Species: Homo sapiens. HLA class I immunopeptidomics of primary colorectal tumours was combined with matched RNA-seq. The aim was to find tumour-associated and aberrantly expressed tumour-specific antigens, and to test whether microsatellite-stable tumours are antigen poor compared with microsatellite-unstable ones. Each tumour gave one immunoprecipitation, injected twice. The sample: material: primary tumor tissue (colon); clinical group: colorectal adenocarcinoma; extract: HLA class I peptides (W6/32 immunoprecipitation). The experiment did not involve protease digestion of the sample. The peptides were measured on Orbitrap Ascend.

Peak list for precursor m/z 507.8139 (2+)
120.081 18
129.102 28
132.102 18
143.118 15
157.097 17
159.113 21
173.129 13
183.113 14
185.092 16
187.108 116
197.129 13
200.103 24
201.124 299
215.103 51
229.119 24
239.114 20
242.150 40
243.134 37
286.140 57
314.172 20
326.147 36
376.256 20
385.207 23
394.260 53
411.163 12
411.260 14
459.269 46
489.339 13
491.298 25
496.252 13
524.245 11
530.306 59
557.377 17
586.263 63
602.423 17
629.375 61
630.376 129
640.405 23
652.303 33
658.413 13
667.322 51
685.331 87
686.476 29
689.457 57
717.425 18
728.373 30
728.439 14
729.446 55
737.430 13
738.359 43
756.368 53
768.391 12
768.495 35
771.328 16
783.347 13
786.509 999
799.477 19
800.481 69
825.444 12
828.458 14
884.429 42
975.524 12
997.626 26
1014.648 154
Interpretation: DIPSIITKK
Confidence: confident
Runners-up: none
Modified residues: none
Calculated mass: 1013.6121 Da
Mass error: +1.1 ppm
Intensity explained: 46%
Source protein: Sorting nexin-14 (SNX14, Q9Y5W7)
Matched peaks: 129.10 = y1-H2O, 157.10 = PS-CO internal, 185.09 = PS internal, 201.12 = a2, 229.12 = b2, 376.26 = y3, 411.26 = IPSI internal, 489.34 = y4, 602.42 = y5, 640.41 = PSIITK internal, 689.46 = y6, 768.50 = y7-H2O, 786.51 = y7
Apparently also in the isolation window: DVAVVAGGLGR, charge 2, m/z 507.29; its peaks: 215.10 = b2, 286.14 = b3, 385.21 = b4, 459.27 = y5, 530.31 = y6, 629.38 = y7, 728.44 = y8, 799.48 = y9